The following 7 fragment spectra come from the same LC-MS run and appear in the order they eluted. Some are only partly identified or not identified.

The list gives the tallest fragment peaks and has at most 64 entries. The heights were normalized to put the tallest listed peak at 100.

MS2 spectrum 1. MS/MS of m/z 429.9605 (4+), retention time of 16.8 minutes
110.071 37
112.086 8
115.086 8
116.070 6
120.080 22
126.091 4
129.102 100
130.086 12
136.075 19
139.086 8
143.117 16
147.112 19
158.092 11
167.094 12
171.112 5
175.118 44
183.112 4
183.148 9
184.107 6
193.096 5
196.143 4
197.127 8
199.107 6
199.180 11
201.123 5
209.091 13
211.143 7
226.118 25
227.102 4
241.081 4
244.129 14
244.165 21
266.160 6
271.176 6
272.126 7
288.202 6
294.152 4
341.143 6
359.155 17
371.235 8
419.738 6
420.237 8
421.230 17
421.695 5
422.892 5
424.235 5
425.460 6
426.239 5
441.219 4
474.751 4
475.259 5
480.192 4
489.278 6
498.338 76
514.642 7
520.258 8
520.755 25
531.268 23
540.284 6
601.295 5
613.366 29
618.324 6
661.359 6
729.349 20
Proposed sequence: [-18.0106]-EEEAKEATGLHVHER
Probability correct: 0.55
Fragment assignments:
imm(H) 110.071
imm(R-17) 112.086
y1-17 158.092
y1 175.118
b2 241.081
b6-17^2 341.143
y7^2 424.235
precursor-18^4 425.460
y3 441.219
y8^2 474.751
b10^2 520.755
y4 540.284

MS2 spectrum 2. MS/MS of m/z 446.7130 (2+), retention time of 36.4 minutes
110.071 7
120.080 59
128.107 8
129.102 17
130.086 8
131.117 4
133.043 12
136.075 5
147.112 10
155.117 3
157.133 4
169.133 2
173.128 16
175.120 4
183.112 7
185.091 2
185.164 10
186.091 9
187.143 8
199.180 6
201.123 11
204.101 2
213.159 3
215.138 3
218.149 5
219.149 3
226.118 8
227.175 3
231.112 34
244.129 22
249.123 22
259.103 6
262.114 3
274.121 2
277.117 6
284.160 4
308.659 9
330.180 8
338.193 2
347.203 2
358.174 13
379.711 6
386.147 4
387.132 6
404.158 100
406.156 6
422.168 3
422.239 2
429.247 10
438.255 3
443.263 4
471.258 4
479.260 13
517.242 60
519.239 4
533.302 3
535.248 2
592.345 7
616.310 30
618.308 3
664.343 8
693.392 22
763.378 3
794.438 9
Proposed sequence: no reliable match

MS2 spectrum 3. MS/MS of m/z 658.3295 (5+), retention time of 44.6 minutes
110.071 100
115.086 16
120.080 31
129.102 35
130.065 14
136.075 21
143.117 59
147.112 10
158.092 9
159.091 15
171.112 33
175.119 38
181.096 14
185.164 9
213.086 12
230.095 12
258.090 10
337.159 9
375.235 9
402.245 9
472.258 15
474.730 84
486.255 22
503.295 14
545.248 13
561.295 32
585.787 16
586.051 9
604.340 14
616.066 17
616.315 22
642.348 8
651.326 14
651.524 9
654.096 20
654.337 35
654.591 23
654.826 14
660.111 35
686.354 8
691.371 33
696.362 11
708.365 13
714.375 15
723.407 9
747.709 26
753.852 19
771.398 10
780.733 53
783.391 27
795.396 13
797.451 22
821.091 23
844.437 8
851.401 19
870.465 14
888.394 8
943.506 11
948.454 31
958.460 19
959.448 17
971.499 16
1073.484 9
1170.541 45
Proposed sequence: AKRN[+0.9840]SQWVPTLPNSSHHLDAVPC[+57.0215]STTINR
Probability correct: 0.70
Lower-ranked matches: AKRNSQ[+0.9840]WVPTLPNSSHHLDAVPC[+57.0215]STTINR (0.15)
Same sequence; the site is what is uncertain.
Fragment assignments, taking the likeliest candidate:
imm(H) 110.071
y1-17 158.092
imm(W) 159.091
y1 175.119
y3 402.245
y8^2 474.730
b8^2 486.255
y4 503.295
y5 604.340
b6 686.354
y6 691.371
b20^3 747.709
b21^3 780.733
y7 851.401
a8 943.506
y8 948.454
b8 971.499

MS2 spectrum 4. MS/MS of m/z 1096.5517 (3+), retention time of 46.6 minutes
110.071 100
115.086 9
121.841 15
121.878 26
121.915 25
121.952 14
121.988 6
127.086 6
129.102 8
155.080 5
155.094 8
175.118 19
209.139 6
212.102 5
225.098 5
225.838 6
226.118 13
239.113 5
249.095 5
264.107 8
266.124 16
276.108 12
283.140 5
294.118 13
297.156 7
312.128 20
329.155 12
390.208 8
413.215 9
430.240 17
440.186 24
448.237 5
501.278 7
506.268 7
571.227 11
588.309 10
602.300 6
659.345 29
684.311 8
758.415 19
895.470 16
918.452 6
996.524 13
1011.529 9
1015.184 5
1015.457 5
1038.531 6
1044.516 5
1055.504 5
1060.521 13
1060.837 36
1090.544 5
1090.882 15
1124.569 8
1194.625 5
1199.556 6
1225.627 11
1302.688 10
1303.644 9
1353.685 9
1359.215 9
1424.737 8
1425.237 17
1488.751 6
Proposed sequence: SSHQMLSEIRPQAIEQVQTQTHVASAPASR
Probability correct: 0.99
Modifications: none | Specificity: one end was not made by the enzyme
Fragment assignments:
imm(H) 110.071
y1 175.118
SH internal 225.098
PQ internal 226.118
TH internal 239.113
HQ internal 266.124
b3-18 294.118
PQA internal 297.156
b3 312.128
y4-17 413.215
y4 430.240
b4 440.186
y9^2 448.237
y5 501.278
b5 571.227
y6 588.309
y7 659.345
b6 684.311
y8 758.415
y9 895.470
b16^2 918.452
y10 996.524
y19^2 1011.529
y28^3 1038.531
precursor-18^3 1090.544
precursor-17^3 1090.882
y11 1124.569
y22^2 1194.625
y12 1225.627
y24^2 1302.688
y13 1353.685
y25^2 1359.215
y26^2 1424.737
y26^2 iso1 1425.237
y27^2 1488.751

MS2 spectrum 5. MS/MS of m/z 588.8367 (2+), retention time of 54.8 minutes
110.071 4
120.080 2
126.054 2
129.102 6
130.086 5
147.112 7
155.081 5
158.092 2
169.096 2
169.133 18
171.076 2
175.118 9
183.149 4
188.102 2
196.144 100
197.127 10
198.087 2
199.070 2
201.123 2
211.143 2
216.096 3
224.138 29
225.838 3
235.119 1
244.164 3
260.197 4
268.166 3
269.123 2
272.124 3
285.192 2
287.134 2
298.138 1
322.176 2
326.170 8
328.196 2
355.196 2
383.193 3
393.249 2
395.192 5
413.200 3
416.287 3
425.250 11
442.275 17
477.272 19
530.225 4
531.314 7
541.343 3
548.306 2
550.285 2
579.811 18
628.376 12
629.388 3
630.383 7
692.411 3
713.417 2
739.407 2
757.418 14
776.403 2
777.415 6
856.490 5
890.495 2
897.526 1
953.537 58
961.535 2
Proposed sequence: no peptide assigned

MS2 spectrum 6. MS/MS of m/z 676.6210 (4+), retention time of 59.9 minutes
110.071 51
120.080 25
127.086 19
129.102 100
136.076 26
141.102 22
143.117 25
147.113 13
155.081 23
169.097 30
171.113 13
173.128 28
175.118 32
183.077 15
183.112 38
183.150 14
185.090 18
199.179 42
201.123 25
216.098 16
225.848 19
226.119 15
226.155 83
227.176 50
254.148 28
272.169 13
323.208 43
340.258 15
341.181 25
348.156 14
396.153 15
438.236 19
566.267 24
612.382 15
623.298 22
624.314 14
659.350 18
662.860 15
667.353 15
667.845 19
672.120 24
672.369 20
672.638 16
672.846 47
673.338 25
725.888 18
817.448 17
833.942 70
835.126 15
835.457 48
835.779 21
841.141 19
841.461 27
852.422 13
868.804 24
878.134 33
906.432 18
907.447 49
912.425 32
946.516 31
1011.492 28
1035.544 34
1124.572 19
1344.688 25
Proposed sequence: no confident match

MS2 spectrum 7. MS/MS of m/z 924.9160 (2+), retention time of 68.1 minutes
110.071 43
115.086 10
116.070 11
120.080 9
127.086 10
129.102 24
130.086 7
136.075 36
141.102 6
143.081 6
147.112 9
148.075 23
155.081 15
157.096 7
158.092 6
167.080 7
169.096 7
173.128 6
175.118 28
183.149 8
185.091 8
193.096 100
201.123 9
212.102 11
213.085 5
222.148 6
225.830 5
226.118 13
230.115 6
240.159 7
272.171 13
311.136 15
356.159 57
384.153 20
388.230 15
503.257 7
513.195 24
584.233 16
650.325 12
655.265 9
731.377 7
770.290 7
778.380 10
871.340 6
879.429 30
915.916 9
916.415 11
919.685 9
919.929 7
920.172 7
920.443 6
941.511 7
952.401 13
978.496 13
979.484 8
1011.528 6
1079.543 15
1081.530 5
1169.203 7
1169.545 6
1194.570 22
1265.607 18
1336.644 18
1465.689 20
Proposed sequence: [+57.0215]-YYEAADTVTQFDNVR
Probability correct: 0.70
Fragment assignments:
AA-28 internal 115.086
imm(F) 120.080
imm(Y) 136.075
AA internal 143.081
y1-17 158.092
TV-28 internal 173.128
y1 175.118
a1 193.096
TV internal 201.123
a2 356.159
b2 384.153
y3 388.230
y4 503.257
b3 513.195
b4 584.233
y5 650.325
b5 655.265
b6 770.290
y6 778.380
b7 871.340
y7 879.429
precursor-18^2 915.916
precursor-17^2 916.415
b8-18 952.401
y8 978.496
y9 1079.543
y10 1194.570
y11 1265.607
y12 1336.644
y13 1465.689

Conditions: The sample was sourced from Homo sapiens. The digest was prepared with trypsin. Measured on Q Exactive (HCD).